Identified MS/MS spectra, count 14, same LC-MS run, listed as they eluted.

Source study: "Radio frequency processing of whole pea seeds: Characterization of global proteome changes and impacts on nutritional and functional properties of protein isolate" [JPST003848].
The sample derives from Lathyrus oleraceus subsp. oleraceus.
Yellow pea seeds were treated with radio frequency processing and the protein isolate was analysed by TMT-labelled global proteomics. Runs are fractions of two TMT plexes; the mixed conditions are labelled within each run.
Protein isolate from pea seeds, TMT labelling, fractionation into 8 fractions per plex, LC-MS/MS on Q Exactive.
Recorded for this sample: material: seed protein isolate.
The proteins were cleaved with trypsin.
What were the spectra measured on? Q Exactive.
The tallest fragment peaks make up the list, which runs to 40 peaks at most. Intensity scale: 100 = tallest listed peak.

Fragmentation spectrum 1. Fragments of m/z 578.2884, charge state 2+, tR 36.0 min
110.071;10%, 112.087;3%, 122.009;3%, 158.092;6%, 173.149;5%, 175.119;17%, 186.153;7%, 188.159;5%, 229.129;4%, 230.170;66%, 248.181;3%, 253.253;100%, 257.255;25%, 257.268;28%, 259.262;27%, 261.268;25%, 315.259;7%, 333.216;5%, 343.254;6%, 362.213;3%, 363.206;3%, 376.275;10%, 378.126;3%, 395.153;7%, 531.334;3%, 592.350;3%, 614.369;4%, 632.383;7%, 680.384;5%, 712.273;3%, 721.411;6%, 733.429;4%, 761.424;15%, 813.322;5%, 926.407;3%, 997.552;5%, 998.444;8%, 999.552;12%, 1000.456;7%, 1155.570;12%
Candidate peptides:
#1 [+229.1629]-LTSTEC[+45.9877]AR [90%]
Fragment assignments:
R-NH3 immonium: 112.087
y1-NH3+: 158.092
y1+: 175.119
y2-NH3+: 229.129
cleaved tag: 230.170
a1+: 315.259
b1+: 343.254
y3-NH3+: 378.126
y3+: 395.153
b3+: 531.334
b4-H2O+: 614.369
b4+: 632.383
y6+: 712.273
a5+: 733.429
b5+: 761.424
y7+: 813.322
p+: 1155.570

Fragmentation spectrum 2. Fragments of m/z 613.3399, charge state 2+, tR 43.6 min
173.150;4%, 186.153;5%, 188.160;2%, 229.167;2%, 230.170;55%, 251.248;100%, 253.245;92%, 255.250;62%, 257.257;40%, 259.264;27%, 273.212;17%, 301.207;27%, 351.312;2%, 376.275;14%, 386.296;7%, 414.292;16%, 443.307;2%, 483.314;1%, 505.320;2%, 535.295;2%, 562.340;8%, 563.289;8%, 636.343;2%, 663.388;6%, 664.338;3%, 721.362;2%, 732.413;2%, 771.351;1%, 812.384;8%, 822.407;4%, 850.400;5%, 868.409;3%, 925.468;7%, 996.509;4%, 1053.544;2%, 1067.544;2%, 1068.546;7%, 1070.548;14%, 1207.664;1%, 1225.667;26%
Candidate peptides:
#1 [+229.1629]-ALC[+45.9877]TGEK[+229.1629] [90%]
Fragment assignments:
cleaved tag: 230.170
a1+: 273.212
b1+: 301.207
y1+: 376.275
a2+: 386.296
b2+: 414.292
y2+: 505.320
a3+: 535.295
y3+: 562.340
b3+: 563.289
a4+: 636.343
y4+: 663.388
b4+: 664.338
b5+: 721.362
y5+: 812.384
a6+: 822.407
b6+: 850.400
y6+: 925.468
p+: 1225.667

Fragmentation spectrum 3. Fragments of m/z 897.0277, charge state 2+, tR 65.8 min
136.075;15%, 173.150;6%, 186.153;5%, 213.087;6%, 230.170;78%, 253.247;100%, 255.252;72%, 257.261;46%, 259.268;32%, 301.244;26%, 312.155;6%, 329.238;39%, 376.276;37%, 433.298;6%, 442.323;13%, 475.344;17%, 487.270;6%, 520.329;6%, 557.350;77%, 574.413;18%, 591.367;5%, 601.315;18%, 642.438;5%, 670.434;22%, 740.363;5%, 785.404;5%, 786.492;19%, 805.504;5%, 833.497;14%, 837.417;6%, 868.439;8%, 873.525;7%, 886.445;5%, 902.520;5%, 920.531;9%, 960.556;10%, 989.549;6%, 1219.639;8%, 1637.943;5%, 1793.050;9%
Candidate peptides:
#1 [+229.1629]-VIDLYSSPDVVK[+229.1629] [99%]
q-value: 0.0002
Fragment assignments:
Y immonium: 136.075
internal-PD: 213.087
cleaved tag: 230.170
a1+: 301.244
internal-PDV: 312.155
b1+: 329.238
y1+: 376.276
b2+: 442.323
y2+: 475.344
b3+: 557.350
y3+: 574.413
a4+: 642.438
b4+: 670.434
y5+: 786.492
a5+: 805.504
b5+: 833.497
y6+: 873.525
b6-H2O+: 902.520
b6+: 920.531
y7+: 960.556
b7-H2O+: 989.549
b9+: 1219.639
p+: 1793.050

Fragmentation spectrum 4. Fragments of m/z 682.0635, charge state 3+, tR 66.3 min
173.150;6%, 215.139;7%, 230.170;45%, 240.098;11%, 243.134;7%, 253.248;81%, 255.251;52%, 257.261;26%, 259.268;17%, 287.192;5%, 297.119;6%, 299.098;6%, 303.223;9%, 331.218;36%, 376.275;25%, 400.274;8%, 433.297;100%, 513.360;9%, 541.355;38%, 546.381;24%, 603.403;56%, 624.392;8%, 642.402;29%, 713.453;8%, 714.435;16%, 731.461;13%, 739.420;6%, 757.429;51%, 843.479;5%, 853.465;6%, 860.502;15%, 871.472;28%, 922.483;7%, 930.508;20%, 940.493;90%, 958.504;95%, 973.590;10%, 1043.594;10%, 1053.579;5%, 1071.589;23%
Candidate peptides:
#1 [+229.1629]-TPLTDNSIIEQGLGK[+229.1629] [99%]
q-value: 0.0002
Fragment assignments:
internal-LT: 215.139
cleaved tag: 230.170
internal-IE: 243.134
a1+: 303.223
b1+: 331.218
y1+: 376.275
a2+: 400.274
y2+: 433.297
a3+: 513.360
b3+: 541.355
y3+: 546.381
y4+: 603.403
b4-H2O+: 624.392
b4+: 642.402
y5-NH3+: 714.435
y5+: 731.461
b5-H2O+: 739.420
b5+: 757.429
y6-NH3+: 843.479
b6-H2O+: 853.465
y6+: 860.502
b6+: 871.472
a7+: 930.508
b7-H2O+: 940.493
b7+: 958.504
y7+: 973.590
a8+: 1043.594
b8-H2O+: 1053.579
b8+: 1071.589

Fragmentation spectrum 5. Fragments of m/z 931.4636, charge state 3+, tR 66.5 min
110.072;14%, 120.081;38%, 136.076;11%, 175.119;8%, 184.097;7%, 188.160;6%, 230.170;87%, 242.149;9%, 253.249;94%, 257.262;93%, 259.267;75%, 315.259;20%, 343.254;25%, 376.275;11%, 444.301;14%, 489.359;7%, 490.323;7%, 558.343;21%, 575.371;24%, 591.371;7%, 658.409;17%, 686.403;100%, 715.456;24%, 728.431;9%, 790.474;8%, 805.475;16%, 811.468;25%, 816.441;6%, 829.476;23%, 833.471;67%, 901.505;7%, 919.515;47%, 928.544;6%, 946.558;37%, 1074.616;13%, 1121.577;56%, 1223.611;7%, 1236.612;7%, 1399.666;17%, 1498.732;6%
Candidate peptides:
#1 [+229.1629]-LTNQFLQC[+45.9877]AVYDSDESNK[+229.1629]GR [90%]
Fragment assignments:
F immonium: 120.081
Y immonium: 136.076
y1+: 175.119
cleaved tag: 230.170
internal-LQ: 242.149
a1+: 315.259
b1+: 343.254
b2+: 444.301
b3+: 558.343
a4+: 658.409
b4+: 686.403
y5+: 790.474
a5+: 805.475
b5-NH3+: 816.441
b5+: 833.471
y6-H2O+: 901.505
y6+: 919.515
b6-H2O+: 928.544
b6+: 946.558
b7+: 1074.616
y8+: 1121.577
b8+: 1223.611
y9+: 1236.612
y10+: 1399.666
y11+: 1498.732

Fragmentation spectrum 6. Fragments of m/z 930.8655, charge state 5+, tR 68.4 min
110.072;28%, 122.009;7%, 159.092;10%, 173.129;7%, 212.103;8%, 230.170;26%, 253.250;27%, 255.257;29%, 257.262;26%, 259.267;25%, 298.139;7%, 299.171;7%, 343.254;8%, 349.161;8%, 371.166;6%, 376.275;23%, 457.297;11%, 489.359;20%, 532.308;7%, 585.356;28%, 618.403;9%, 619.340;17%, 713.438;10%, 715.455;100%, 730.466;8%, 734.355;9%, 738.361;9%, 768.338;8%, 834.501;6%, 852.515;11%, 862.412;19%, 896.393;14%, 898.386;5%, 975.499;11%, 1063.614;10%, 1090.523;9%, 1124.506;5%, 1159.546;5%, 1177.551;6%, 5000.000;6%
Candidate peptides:
#1 [+229.1629]-FNQC[+45.9877]QLDTINALEPDHRVESEAGLTETWNPNHPELK[+229.1629] [90%]
Fragment assignments:
H immonium: 110.072
W immonium: 159.092
internal-NP: 212.103
cleaved tag: 230.170
internal-INA: 299.171
internal-PNH: 349.161
y1+: 376.275
y2+: 489.359
y7++: 532.308
y3+: 618.403
b3+: 619.340
y4+: 715.455
internal-PDHRVE: 734.355
b4+: 768.338
y5-H2O+: 834.501
y5+: 852.515
b5+: 896.393
y7+: 1063.614
b7+: 1124.506

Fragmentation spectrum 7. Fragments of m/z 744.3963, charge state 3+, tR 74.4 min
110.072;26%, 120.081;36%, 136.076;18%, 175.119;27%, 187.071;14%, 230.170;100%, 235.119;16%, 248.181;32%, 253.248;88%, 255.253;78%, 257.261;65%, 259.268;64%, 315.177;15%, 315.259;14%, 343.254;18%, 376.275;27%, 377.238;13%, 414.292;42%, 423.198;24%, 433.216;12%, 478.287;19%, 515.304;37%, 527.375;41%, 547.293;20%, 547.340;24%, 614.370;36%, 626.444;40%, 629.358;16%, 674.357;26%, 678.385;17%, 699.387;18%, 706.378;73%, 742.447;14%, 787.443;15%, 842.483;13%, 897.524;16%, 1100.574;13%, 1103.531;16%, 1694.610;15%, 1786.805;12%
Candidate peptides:
#1 [+229.1629]-FTPMPNEGIEVIGLAGSNR [90%]
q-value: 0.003
Fragment assignments:
F immonium: 120.081
y1+: 175.119
cleaved tag: 230.170
b1+: 377.238
y4+: 433.216
b2+: 478.287
a3+: 547.340
y7+: 674.357
a4+: 678.385
b4+: 706.378
y8+: 787.443
b8+: 1103.531

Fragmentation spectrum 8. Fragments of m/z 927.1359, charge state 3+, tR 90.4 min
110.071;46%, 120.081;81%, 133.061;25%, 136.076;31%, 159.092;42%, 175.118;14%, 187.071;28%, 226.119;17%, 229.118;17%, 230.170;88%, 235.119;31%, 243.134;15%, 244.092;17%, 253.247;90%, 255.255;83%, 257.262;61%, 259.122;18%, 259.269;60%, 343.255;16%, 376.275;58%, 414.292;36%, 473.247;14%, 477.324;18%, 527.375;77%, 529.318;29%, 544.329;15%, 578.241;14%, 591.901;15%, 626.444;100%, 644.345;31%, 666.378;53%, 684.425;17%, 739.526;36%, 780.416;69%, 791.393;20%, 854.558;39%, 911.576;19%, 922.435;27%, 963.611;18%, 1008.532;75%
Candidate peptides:
#1 [+229.1629]-EVADYDWTEEWYPLYLTK[+229.1629] [90%]
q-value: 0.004
Fragment assignments:
Y immonium: 136.076
W immonium: 159.092
cleaved tag: 230.170
y1+: 376.275
y2+: 477.324
b3+: 529.318
b4+: 644.345
b6+: 922.435
y6+: 963.611

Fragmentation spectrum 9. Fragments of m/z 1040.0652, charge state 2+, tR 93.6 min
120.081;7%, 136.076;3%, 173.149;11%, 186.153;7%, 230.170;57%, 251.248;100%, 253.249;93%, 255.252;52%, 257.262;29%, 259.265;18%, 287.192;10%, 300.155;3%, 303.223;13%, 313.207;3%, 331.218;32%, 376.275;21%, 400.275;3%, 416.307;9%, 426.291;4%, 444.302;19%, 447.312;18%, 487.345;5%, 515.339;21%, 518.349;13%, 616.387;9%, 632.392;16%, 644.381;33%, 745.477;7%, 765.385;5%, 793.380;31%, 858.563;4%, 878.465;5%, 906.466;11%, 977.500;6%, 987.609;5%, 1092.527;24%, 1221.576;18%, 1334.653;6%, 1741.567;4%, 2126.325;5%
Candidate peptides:
#1 [+229.1629]-TIAEC[+45.9877]LADELINAAK[+229.1629] [90%]
Fragment assignments:
cleaved tag: 230.170
internal-LAD: 300.155
a1+: 303.223
b1+: 331.218
y1+: 376.275
a2+: 416.307
b2-H2O+: 426.291
b2+: 444.302
y2+: 447.312
a3+: 487.345
b3+: 515.339
y3+: 518.349
a4+: 616.387
y4+: 632.392
b4+: 644.381
y5+: 745.477
a5+: 765.385
b5+: 793.380
y6+: 858.563
a6+: 878.465
b6+: 906.466
b7+: 977.500
y7+: 987.609
b8+: 1092.527
b9+: 1221.576
b10+: 1334.653

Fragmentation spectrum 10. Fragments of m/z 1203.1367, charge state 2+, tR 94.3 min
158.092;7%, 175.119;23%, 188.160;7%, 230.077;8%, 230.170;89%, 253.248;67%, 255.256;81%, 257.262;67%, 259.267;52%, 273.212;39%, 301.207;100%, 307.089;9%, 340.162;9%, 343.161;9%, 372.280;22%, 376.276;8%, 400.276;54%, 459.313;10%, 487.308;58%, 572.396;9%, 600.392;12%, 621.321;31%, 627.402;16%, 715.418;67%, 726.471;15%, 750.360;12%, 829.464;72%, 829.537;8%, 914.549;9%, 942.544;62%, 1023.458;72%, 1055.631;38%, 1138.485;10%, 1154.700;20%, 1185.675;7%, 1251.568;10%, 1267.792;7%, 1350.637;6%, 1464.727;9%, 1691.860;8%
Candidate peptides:
#1 [+229.1629]-AVSIDNLLVLDGSEEALLC[+45.9877]R [90%]
Fragment assignments:
y1-NH3+: 158.092
y1+: 175.119
internal-DN: 230.077
cleaved tag: 230.170
a1+: 273.212
b1+: 301.207
y2-NH3+: 307.089
internal-IDN: 343.161
a2+: 372.280
b2+: 400.276
a3+: 459.313
b3+: 487.308
a4+: 572.396
b4+: 600.392
y5+: 621.321
b5+: 715.418
y6+: 750.360
b6+: 829.464
a7+: 914.549
b7+: 942.544
y9+: 1023.458
b8+: 1055.631
y10+: 1138.485
b9+: 1154.700
y11+: 1251.568
b10+: 1267.792
y12+: 1350.637

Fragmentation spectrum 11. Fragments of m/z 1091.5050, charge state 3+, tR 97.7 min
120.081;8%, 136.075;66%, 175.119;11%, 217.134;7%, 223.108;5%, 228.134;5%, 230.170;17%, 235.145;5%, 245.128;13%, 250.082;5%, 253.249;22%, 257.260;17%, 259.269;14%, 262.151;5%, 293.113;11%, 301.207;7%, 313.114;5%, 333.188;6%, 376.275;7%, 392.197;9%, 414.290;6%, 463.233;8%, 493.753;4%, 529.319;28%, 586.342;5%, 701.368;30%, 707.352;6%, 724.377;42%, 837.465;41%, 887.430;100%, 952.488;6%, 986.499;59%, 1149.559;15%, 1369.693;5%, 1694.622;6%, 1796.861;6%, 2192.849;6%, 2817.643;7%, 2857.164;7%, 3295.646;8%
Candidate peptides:
#1 [+229.1629]-ALDGDADVYEC[+45.9877]SYVQSDLTDLPFFASR [90%]
Fragment assignments:
F immonium: 120.081
Y immonium: 136.075
y1+: 175.119
internal-VQ: 228.134
cleaved tag: 230.170
y2-NH3+: 245.128
y2+: 262.151
internal-YE: 293.113
b1+: 301.207
y3+: 333.188
internal-PFF: 392.197
b2+: 414.290
y4-NH3+: 463.233
b3+: 529.319
b4+: 586.342
b5+: 701.368
y6-NH3+: 707.352
y6+: 724.377
y7+: 837.465
b7+: 887.430
y8+: 952.488
b8+: 986.499
b9+: 1149.559

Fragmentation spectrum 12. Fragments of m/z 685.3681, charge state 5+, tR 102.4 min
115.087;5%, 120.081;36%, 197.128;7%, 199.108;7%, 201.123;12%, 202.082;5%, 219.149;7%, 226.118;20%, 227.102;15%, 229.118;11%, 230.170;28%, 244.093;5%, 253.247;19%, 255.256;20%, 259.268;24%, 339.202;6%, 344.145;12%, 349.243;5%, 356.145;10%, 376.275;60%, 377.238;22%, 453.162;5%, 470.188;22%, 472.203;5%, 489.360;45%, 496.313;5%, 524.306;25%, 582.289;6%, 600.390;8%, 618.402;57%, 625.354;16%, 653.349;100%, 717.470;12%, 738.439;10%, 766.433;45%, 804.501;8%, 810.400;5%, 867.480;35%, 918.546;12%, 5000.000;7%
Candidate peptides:
#1 [+229.1629]-FFEITPEENPQLQDLDIFVNSVEIK[+229.1629] [90%]
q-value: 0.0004
Fragment assignments:
F immonium: 120.081
internal-TP: 199.108
internal-DL-CO: 201.123
internal-NS: 202.082
internal-PQ: 226.118
internal-PE: 227.102
internal-DL: 229.118
cleaved tag: 230.170
internal-EN: 244.093
internal-PQL: 339.202
internal-DLD: 344.145
a1+: 349.243
internal-PEE: 356.145
y1+: 376.275
b1+: 377.238
internal-PEEN: 470.188
internal-QDLD: 472.203
y2+: 489.360
a2+: 496.313
b2+: 524.306
internal-PQLQD: 582.289
y3-H2O+: 600.390
y3+: 618.402
a3+: 625.354
b3+: 653.349
y4+: 717.470
a4+: 738.439
b4+: 766.433
y5+: 804.501
b5+: 867.480
y6+: 918.546

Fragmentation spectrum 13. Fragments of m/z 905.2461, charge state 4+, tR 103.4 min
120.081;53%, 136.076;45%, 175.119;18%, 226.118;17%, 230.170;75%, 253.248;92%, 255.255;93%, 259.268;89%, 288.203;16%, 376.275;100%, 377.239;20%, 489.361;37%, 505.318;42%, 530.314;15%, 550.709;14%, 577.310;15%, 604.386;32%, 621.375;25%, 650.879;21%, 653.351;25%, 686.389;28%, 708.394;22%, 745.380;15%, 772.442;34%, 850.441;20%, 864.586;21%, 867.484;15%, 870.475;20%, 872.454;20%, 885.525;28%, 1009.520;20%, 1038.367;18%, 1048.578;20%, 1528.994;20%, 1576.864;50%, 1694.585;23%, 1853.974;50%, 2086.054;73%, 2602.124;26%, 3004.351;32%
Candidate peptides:
#1 [+229.1629]-VEAIDDAK[+229.1629]FEYNYSIVGGVGISDIVEK[+229.1629] [90%]
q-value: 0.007
Fragment assignments:
F immonium: 120.081
Y immonium: 136.076
cleaved tag: 230.170
y1+: 376.275
y2+: 505.318
y3+: 604.386
b8++: 650.879
b11++: 870.475
b6+: 872.454
b10+: 1576.864
b12+: 1853.974
b14-H2O+: 2086.054

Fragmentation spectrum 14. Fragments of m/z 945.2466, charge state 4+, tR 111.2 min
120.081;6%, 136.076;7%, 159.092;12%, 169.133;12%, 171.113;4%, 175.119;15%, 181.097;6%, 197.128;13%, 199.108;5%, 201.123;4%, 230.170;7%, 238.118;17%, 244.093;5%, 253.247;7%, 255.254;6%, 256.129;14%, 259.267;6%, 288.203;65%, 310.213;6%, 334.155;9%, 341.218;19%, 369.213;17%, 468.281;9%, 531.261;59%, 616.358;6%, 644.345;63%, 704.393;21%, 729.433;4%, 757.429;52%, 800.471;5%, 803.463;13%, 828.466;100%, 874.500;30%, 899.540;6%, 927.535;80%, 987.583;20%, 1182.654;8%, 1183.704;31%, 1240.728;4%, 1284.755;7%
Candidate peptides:
#1 [+229.1629]-EGDIIAVPTGIVFWMYNDQDTPVIAVSLTDIR [90%]
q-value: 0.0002
Fragment assignments:
F immonium: 120.081
Y immonium: 136.076
W immonium: 159.092
internal-VP-CO: 169.133
internal-AV: 171.113
y1+: 175.119
internal-PT-H2O: 181.097
internal-VP: 197.128
internal-PT: 199.108
internal-SL: 201.123
cleaved tag: 230.170
internal-PTG-H2O: 238.118
internal-DQ: 244.093
internal-PTG: 256.129
y2+: 288.203
internal-PVI: 310.213
internal-FW: 334.155
internal-AVPT: 369.213
internal-PTGIV: 468.281
b3+: 531.261
b4+: 644.345
y6+: 704.393
a5+: 729.433
b5+: 757.429
a6+: 800.471
y7+: 803.463
b6+: 828.466
y8+: 874.500
a7+: 899.540
b7+: 927.535
y9+: 987.583
b10+: 1182.654
y11+: 1183.704
y12+: 1284.755